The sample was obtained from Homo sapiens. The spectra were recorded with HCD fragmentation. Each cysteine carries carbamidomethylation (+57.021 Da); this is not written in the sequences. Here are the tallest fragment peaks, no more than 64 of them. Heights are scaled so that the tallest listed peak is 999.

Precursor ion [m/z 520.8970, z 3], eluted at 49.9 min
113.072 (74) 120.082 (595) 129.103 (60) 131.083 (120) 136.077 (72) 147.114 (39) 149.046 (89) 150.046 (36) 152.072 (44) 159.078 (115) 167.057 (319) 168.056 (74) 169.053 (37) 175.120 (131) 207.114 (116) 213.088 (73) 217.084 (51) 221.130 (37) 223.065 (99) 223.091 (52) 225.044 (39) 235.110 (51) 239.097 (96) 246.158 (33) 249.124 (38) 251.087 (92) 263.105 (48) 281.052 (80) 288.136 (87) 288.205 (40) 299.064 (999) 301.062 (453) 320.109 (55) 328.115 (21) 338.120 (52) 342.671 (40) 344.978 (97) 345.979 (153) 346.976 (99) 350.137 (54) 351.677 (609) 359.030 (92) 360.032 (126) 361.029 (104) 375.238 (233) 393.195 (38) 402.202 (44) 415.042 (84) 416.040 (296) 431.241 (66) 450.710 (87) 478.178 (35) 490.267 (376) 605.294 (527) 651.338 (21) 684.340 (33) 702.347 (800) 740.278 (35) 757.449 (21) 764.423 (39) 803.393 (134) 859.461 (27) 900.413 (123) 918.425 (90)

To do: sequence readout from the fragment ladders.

With a charge of 3+, the precursor at m/z 520.8970 amounts to 1559.669 Da as a neutral molecule.

y series, reading in from the C-terminus, initial value water plus a proton (19.018):
y1 175.120: +156.102 = R
y2 288.205: +113.085 = L/I
y3 375.238: +87.033 = S
y4 490.267: +115.029 = D
y5 605.294: +115.027 = D
y6 702.347: +97.053 = P
y7 803.393: +101.046 = T
y8 918.425: +115.032 = D
Subtract the last y ion from the whole peptide (MH+): 642.25 = a stretch that the mass alone does not identify

That gives {642.25}DTPDDSLR; these steps do not settle the rest. Mass does not tell L from I, so L stands for either.

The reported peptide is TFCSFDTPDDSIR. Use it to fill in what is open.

TFC[Carbamidomethyl]SF weighs 642.247, for the gap of 642.25.
The peptide's calculated mass is 1559.656 Da.

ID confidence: 0.99
Interpreted peaks: [(120.082, "immonium F"), (175.120, "y1"), (207.114, "int SF-CO"), (213.088, "int PD"), (217.084, "int DT"), (221.130, "a2"), (235.110, "int SF"), (249.124, "b2"), (263.105, "int FD"), (288.205, "y2"), (328.115, "int PDD"), (342.671, "y6-H2O++"), (350.137, "int SFD"), (351.677, "y6++"), (375.238, "y3"), (393.195, "y7-H2O++"), (402.202, "y7++"), (450.710, "y8-H2O++"), (478.178, "b4-H2O"), (490.267, "y4"), (605.294, "y5"), (684.340, "y6-H2O"), (702.347, "y6"), (740.278, "b6-H2O"), (803.393, "y7"), (900.413, "y8-H2O"), (918.425, "y8")]